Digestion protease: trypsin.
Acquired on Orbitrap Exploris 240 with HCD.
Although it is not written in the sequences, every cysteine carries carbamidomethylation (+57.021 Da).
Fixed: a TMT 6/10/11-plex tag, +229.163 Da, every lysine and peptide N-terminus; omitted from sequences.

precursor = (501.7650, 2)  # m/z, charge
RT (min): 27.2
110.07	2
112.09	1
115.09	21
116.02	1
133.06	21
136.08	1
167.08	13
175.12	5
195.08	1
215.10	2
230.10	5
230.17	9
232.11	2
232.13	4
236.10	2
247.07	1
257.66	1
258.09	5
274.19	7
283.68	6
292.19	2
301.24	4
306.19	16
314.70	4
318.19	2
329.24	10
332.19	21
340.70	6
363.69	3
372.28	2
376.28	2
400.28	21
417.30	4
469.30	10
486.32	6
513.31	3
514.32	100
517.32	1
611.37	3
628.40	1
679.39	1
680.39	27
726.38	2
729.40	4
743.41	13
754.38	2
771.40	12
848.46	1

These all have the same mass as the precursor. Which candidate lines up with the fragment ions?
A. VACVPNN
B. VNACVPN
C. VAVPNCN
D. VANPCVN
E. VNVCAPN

Select D (VANPCVN). Count of matched b and y ions: 3 for A, 3 for B, 3 for C, 7 for D and 2 for E.

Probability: 0.99
Peak annotations: {"b3": 514.32, "y1": 133.06, "b2": 400.28, "a5": 743.41, "b5": 771.40, "b1": 329.24, "intact tag": 230.17, "a3": 486.32, "internal-PC-CO": 230.10, "internal-PC": 258.09, "y2": 232.13, "a1": 301.24, "b4": 611.37, "y2-NH3": 215.10, "a2": 372.28, "b5-NH3": 754.38}